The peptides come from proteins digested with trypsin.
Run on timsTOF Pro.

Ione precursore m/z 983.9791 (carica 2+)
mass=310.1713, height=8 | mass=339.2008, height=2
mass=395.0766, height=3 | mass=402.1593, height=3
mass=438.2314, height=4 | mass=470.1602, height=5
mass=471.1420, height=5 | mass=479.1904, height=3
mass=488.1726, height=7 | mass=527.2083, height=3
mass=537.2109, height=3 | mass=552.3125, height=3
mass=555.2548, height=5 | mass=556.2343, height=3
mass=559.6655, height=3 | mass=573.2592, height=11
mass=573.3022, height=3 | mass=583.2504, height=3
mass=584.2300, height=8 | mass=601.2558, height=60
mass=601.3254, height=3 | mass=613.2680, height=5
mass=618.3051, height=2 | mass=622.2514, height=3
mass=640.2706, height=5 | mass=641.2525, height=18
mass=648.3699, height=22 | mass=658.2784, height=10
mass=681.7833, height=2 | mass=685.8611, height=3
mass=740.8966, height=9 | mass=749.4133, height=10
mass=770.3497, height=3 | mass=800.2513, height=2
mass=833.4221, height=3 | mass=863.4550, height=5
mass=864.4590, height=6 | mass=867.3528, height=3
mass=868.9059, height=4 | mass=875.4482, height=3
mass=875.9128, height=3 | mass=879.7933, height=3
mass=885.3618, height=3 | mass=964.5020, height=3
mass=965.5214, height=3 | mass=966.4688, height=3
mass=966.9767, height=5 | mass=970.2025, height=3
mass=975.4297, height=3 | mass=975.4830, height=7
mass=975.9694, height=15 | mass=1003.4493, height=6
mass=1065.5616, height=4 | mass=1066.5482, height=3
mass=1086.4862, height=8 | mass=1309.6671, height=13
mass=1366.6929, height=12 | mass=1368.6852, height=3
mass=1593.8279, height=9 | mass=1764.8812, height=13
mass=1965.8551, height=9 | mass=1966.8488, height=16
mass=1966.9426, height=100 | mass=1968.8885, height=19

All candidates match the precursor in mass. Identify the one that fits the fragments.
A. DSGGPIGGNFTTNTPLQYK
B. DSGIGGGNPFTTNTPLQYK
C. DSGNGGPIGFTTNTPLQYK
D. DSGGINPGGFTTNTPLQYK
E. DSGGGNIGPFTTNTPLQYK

Candidate E, DSGGGNIGPFTTNTPLQYK.

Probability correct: 0.99
Ions assigned: {"precursor": 1966.9426, "b7": 601.2558, "y5": 648.3699, "b8-NH3": 641.2525, "y17": 1764.8812, "y11": 1309.6671, "y12": 1366.6929, "a7": 573.2592, "b8": 658.2784, "y6": 749.4133, "y14": 1593.8279, "y2": 310.1713, "b7-NH3": 584.2300, "b12-H2O": 1086.4862, "b6": 488.1726, "b11": 1003.4493, "b6-H2O": 470.1602, "b8-H2O": 640.2706, "y7": 863.4550, "b6-NH3": 471.1420, "y3": 438.2314, "y9": 1065.5616, "b7-H2O": 583.2504, "b10-NH3": 885.3618, "y8": 964.5020, "internal PLQ": 339.2008}